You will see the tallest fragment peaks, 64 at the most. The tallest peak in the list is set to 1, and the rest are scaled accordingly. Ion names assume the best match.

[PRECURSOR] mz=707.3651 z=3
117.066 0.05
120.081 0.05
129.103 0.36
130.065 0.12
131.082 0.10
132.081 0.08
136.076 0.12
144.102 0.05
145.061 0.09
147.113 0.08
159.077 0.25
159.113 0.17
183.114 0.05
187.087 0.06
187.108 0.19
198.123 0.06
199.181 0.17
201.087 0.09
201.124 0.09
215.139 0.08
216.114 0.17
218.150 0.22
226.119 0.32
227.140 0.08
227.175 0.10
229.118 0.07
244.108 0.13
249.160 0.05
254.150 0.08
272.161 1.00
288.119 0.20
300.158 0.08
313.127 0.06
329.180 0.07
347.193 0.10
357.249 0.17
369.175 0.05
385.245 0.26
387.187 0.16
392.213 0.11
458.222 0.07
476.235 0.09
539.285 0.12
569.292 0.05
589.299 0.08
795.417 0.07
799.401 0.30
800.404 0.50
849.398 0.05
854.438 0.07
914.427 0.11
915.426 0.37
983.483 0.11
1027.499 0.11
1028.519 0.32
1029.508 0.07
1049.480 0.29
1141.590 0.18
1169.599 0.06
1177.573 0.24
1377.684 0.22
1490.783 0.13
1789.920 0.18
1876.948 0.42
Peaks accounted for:
117.066 a2+
129.103 y1-H2O+
145.061 b2+
147.113 y1+
187.108 y2-NH3+
226.119 b3-H2O+
288.119 int. SAE
329.180 y3-H2O+
347.193 y3+
387.187 int. VSAE
458.222 y4-H2O+
476.235 y4+
589.299 y10++
795.417 y14++
849.398 y7+
1049.480 y9+
1177.573 y10+
1377.684 y12+
1490.783 y13+
1789.920 y16+
1876.948 y17+
Best candidate: GSVSAEVISLKAEEMIEE(me)GK (prob. 0.45); else other (prob. 0.55)
Precursor neutral mass: 2119.073 Da

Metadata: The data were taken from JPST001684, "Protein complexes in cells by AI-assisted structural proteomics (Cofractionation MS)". The sample analysed here came from Bacillus subtilis subsp. subtilis str. 168. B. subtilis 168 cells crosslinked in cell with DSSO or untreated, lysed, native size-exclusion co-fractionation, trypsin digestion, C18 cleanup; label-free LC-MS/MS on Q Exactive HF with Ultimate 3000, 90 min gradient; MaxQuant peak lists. Recorded for this sample: strain: 168. The proteins had been digested by trypsin.